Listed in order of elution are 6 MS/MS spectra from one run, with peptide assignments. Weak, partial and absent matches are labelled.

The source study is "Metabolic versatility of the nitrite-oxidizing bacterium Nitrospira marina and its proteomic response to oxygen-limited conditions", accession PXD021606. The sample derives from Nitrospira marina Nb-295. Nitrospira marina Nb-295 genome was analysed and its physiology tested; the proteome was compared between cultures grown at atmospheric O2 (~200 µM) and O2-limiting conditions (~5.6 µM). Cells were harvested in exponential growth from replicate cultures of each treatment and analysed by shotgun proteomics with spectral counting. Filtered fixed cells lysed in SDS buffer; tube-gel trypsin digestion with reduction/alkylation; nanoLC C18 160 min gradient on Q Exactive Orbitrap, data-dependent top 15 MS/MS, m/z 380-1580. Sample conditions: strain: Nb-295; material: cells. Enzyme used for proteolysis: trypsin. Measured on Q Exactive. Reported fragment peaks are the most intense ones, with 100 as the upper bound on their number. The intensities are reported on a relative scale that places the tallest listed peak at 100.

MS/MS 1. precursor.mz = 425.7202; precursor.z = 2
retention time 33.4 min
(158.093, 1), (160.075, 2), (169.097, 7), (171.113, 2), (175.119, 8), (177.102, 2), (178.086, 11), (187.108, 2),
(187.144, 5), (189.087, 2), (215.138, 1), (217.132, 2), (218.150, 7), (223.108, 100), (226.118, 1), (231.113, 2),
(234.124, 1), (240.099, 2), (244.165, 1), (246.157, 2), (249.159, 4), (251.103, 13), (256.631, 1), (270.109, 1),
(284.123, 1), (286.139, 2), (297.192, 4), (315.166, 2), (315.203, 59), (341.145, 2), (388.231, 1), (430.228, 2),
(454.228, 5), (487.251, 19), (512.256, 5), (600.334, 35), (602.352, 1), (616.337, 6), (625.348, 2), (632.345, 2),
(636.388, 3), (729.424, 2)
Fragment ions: 218.150 y2 +AK, 315.203 y3 +P, 430.228 y4 +D, 487.251 y5 +G, 600.334 y6 +L, 251.103 b2 +SY, 297.192 y3-H2O, 223.108 a2, 169.097 int PA, 171.113 int LG, 270.109 int GDP, 284.123 int DPA, 286.139 int LGD, 341.145 int GDPA
Possible identities: {"SYLGDPAK": "possible", "SYIGDPAK": "unlikely"}

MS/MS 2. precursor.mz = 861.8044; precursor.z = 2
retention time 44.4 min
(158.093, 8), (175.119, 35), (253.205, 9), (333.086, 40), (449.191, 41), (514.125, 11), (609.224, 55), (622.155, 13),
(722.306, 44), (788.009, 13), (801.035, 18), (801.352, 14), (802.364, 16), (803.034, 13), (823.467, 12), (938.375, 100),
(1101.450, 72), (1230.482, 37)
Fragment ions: 175.119 y1 +R, 449.191 y4 +GGC[+57.0215], 609.224 y5 +C[+57.0215], 722.306 y6 +I, 938.375 y8 +TD, 1101.450 y9 +Y, 1230.482 y10 +E, 333.086 b3 +C[+57.0215]GD, 622.155 b5 +C[+57.0215]E, 158.093 y1-NH3
Possible identities: {"C[+57.0215]GDC[+57.0215]EYTDIC[+57.0215]GGC[+57.0215]R": "confident"}
Modifications: carbamidomethylation on C1, carbamidomethylation on C4, carbamidomethylation on C10 and carbamidomethylation on C13

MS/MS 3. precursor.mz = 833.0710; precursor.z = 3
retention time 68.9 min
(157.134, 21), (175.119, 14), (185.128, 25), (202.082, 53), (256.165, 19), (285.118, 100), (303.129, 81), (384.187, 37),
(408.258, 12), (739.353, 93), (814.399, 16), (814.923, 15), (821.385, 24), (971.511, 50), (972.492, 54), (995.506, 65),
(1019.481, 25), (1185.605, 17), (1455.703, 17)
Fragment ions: none made
Possible identities: no peptide assigned

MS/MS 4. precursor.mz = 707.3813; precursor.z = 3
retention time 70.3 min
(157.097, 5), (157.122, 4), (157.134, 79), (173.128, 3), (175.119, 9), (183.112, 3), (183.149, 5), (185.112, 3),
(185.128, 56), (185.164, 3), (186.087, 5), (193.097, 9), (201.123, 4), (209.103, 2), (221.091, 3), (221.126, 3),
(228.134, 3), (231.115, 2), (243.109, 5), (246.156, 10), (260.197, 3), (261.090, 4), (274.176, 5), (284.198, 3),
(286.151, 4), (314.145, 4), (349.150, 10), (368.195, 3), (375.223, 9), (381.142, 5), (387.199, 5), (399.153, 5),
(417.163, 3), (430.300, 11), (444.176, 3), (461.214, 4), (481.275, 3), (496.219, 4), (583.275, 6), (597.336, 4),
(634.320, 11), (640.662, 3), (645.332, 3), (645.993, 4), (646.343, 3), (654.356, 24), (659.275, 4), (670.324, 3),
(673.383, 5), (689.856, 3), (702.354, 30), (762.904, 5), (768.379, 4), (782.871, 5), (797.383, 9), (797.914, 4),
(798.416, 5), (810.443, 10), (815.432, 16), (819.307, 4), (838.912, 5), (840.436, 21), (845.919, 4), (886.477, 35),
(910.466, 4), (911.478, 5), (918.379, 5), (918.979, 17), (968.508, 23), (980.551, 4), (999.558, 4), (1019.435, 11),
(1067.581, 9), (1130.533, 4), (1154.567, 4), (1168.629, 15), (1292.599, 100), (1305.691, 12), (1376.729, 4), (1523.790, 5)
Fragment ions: 260.197 y2 +LK, 430.300 y4 +GL, 673.383 y6 +QD, 810.443 y7 +H, 980.551 y9 +GI, 1067.581 y10 +S, 1168.629 y11 +T, 1305.691 y12 +H, 1376.729 y13 +A, 1523.790 y14 +F, 797.914 y15^2 +A, 918.979 y18^2 +GAN, 968.508 y19^2 +V, 185.128 b2 +AI, 284.198 b3 +V, 597.336 b7, 815.432 b9 +FA, 845.919 b17^2, 910.466 y18-NH3^2, 798.416 b9-NH3, 157.134 a2, 228.134 int VGA, 243.109 int GAN, 314.145 int GANA
Possible identities: {"AIVGANAFAHTSGIHQDGLLK": "confident"}
Modifications: none

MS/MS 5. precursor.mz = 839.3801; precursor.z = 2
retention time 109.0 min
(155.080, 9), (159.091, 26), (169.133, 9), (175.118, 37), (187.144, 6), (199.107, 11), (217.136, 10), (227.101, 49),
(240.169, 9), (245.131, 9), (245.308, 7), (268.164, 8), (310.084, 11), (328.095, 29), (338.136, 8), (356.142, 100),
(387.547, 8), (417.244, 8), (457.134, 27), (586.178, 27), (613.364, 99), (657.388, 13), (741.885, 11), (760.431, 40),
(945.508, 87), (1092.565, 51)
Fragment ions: none made
Possible identities: unknown

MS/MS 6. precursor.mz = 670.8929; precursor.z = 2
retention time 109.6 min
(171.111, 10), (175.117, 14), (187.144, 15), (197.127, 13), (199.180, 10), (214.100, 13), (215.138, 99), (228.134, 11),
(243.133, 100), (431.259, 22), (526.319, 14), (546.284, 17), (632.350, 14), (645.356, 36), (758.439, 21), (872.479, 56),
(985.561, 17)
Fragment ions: 431.259 y4, 546.284 y5 +D, 645.356 y6 +V, 758.439 y7 +L, 872.479 y8 +N, 985.561 y9 +L, 243.133 b2 +EL, 215.138 a2, 171.111 int AV, 228.134 int LN
Possible identities: {"ELILNLVDNAVK": "possible", "ELILNIVDNAVK": "possible"}